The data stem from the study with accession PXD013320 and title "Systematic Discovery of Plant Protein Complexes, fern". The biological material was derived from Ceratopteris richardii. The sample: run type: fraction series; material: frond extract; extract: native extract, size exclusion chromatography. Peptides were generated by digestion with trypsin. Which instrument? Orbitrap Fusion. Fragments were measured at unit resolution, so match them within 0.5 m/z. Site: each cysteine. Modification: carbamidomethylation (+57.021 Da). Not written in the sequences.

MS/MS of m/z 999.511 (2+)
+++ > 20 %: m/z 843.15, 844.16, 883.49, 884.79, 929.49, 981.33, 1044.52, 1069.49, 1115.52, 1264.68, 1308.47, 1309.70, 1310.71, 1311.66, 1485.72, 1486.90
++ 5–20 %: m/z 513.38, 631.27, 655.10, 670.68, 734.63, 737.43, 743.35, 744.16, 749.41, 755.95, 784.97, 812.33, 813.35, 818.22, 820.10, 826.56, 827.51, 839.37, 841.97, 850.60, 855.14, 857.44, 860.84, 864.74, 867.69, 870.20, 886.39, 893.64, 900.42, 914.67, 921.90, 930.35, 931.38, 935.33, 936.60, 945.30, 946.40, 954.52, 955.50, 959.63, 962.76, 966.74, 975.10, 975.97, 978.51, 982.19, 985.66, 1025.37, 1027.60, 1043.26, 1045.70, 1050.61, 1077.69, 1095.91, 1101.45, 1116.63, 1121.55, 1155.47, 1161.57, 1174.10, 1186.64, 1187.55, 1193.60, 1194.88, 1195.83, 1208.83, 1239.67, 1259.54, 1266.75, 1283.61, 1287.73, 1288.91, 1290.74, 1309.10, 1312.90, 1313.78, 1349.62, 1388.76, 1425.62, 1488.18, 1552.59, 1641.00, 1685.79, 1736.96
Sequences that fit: {"LVQGDPTTAADPSDALAISR": "99%"}
Modifications: none; Chemical formula: C84H140N24O32; Calculated mass: 1997.0065 Da; Explained intensity: 33%; Bonds covered: 10 of 19; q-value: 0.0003; Protein: Pyrophosphate--fructose 6-phosphate 1-phosphotransferase subunit alpha (PFP-ALPHA, A0A8T2QJ79); Location: 28-47; Species: Ceratopteris richardii; Order taken from the database: L1-V2, Q3-D5, P12-L16, A17-I18, S19-R20
Labelled peaks: y9 929.49; y10 1044.52; y11 1115.52; y12 1186.64; y13 1287.73; y14 1388.76; y15 1485.72; y15(2+) 743.35; y18(2+) 893.64; b5 513.38; b8 812.33; b9 883.49; b10 954.52; b11 1069.49; b16 1552.59; b18 1736.96; y9 M+1 930.35; y10 M+1 1045.70; y11 M+1 1116.63; y12 M+1 1187.55; y15 M+1 1486.90